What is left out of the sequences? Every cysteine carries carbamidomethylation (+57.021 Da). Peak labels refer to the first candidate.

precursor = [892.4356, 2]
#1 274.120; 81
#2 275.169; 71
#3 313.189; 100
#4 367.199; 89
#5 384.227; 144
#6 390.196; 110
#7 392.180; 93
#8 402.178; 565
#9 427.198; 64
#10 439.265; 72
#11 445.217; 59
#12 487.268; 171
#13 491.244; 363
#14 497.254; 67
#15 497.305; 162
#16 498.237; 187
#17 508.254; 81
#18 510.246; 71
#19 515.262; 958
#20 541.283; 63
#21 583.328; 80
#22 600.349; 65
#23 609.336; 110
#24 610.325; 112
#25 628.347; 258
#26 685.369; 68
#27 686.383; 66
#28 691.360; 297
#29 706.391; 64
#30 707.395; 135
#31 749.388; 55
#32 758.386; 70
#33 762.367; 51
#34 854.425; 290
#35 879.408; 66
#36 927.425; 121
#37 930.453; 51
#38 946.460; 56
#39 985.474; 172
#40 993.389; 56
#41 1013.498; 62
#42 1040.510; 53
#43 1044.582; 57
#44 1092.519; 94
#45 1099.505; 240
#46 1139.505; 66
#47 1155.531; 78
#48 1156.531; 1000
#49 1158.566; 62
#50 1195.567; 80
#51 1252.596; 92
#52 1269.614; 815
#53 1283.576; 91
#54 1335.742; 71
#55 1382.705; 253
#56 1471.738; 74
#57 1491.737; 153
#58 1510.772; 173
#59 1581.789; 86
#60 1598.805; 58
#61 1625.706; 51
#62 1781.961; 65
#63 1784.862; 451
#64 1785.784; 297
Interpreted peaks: 275.169 y_2, 390.196 y_3, 491.244 y_4, 691.360 y_6, 854.425 y_7, 985.474 y_8, 1099.505 y_9, 1156.531 y_10, 1269.614 y_11, 1382.705 y_12, 1510.772 y_13, 1581.789 y_14, 274.120 b_3, 402.178 b_4, 515.262 b_5, 628.347 b_6, 685.369 b_7, 930.453 b_9, 1139.505 y_10-NH3, 1252.596 y_11-NH3, 497.254 b_5-H2O, 498.237 b_5-NH3, 487.268 a_5, 600.349 a_6
Plausible peptides:
1. MAAQIIGNMYSLTDQK (prob. 99%)
Precursor mass error: -4.4 ppm | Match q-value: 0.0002 | Species: Homo sapiens | Order not shown by the fragments: M1-A2, S11-L12, Q15-K16

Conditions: Taxonomy: Homo sapiens. Sample conditions: strain: FreeStyle 293-F; material: cells; treatment: biotinylated GCGR agonist; dose: 1 µM; time: 10 min. Digest: trypsin.